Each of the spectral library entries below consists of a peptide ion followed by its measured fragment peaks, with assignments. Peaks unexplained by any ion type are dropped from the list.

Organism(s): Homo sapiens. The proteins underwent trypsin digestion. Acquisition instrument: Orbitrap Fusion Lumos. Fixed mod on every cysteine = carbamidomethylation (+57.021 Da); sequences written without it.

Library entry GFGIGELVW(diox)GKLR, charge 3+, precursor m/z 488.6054
120.08, Intensität 59.9 (imm F)
143.12, Intensität 35.5 (int(GI-CO))
159.09, Intensität 10.8 (imm W)
171.11, Intensität 11.8 (int(GI))
175.12, Intensität 18.1 (y1+)
177.10, Intensität 100.0 (a2+)
185.16, Intensität 8.5 (int(LV-CO))
187.07, Intensität 9.8 (int(GE))
205.10, Intensität 22.7 (b2+)
213.16, Intensität 6.3 (int(LV))
262.12, Intensität 23.0 (b3+)
300.16, Intensität 21.3 (int(IGE))
347.21, Intensität 8.8 (a4+)
375.20, Intensität 6.6 (b4+)
395.73, Intensität 10.0 (y6++)
452.27, Intensität 19.1 (y7++)
473.32, Intensität 19.8 (y4+)
482.60, Intensität 14.8 (precursor-H2O+++)
507.79, Intensität 8.1 (y8-H2O++)
536.30, Intensität 8.5 (y9-H2O++)
545.31, Intensität 76.6 (y9++)
601.85, Intensität 13.7 (y10++)
630.36, Intensität 41.0 (y11++)
656.34, Intensität 9.4 (b7-H2O+)
691.39, Intensität 58.7 (y5+)
790.46, Intensität 65.5 (y6+)
903.54, Intensität 42.2 (y7+)
1032.59, Intensität 8.1 (y8+)
1089.60, Intensität 35.7 (y9+)
Match confidence: 90%